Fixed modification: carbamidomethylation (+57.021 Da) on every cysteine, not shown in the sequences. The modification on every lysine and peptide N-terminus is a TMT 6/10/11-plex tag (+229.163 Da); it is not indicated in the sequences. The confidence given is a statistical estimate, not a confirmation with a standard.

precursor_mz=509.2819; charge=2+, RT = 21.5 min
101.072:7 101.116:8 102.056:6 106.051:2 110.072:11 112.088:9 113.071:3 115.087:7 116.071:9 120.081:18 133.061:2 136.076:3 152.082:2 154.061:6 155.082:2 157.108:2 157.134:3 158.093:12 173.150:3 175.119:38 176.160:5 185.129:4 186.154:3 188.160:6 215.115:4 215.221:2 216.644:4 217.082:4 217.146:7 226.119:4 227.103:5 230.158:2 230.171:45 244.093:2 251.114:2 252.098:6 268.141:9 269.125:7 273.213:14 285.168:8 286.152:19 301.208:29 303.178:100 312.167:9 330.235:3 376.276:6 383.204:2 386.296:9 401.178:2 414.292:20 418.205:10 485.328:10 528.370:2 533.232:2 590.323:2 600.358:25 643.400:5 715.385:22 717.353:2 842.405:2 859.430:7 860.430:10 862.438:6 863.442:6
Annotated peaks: 175.119 -> y1 +R; 303.178 -> y2 +Q; 418.205 -> y3 +D; 533.232 -> y4 +D; 717.353 -> y6 +IA; 301.208 -> b1 +A; 414.292 -> b2 +I; 485.328 -> b3 +A; 600.358 -> b4 +D; 715.385 -> b5 +D; 157.108 -> y1-H2O; 158.093 -> y1-NH3; 285.168 -> y2-H2O; 286.152 -> y2-NH3; 401.178 -> y3-NH3; 273.213 -> a1; 386.296 -> a2; 157.134 -> internal-IA-CO; 185.129 -> internal-IA; 244.093 -> internal-DQ; 101.072 -> imm Q; 112.088 -> imm R-NH3; 230.171 -> cleaved tag
First choice: AIADDQR - 0.99
Modifications: only the fixed ones
Formula: C39[13C]4H73N12[15N]O15
Error: +3.8 ppm
Share of listed intensity explained: 65%
Precursor neutral mass: 1016.549 Da

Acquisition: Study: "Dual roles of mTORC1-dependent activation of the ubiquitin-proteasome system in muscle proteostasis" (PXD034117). Taxonomy: Mus musculus. Recorded for this sample: material: skeletal muscle. Peptides were produced with trypsin as the protease. MS used: Q Exactive HF.